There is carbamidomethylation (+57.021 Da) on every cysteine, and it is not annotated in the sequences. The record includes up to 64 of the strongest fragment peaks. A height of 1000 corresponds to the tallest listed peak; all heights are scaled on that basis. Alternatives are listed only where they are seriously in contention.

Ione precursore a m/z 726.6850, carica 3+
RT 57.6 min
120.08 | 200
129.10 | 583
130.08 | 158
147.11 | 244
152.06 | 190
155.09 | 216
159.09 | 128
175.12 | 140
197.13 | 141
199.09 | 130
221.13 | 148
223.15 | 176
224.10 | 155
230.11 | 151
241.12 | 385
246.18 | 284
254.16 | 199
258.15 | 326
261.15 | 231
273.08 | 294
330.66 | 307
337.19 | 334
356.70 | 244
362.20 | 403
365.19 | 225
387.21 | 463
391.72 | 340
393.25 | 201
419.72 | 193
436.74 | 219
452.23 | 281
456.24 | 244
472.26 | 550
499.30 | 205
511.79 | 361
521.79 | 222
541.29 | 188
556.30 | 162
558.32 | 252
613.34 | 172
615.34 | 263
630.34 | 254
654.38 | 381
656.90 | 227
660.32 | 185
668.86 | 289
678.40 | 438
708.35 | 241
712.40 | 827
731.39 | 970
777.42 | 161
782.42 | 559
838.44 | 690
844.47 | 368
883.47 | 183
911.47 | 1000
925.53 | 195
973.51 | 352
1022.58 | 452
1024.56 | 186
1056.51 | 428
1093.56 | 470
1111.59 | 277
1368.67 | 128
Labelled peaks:
mz,ion
147.11,y1
261.15,y2
362.20,y3
558.32,y5
615.34,y6
712.40,y7
356.70,y7^2+
258.15,b2
541.29,b4
654.38,b5
782.42,b6
391.72,b6^2+
911.47,b7
456.24,b7^2+
1024.56,b8
1111.59,b9
556.30,b9^2+
129.10,y1-18
130.08,y1-17
838.44,y9-98
419.72,y9-98^2+
1056.51,y11-98
1093.56,b9-18
1368.67,b12-98
883.47,a7
197.13,int PV
254.16,int RP
Best hit: TRPWLQELSMGS[+79.9663]PGPVTNK (99%)
Calculated mass: 2177.0340 Da; Precursor error: -0.4 ppm; Intensity explained: 48%; Backbone bonds with an ion: 13 of 18; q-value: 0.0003; Protein match: AP-4 complex accessory subunit Tepsin (TEPSIN, Q96N21); Protein's organism: Homo sapiens; Measured neutral mass: 2177.033 Da

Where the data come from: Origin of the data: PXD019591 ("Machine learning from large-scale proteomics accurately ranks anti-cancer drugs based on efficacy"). The sample originates from Homo sapiens. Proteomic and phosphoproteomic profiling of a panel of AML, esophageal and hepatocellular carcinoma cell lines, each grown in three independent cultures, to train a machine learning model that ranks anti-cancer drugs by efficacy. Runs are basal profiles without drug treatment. Proteolysis: trypsin. These spectra were measured on Q Exactive Plus.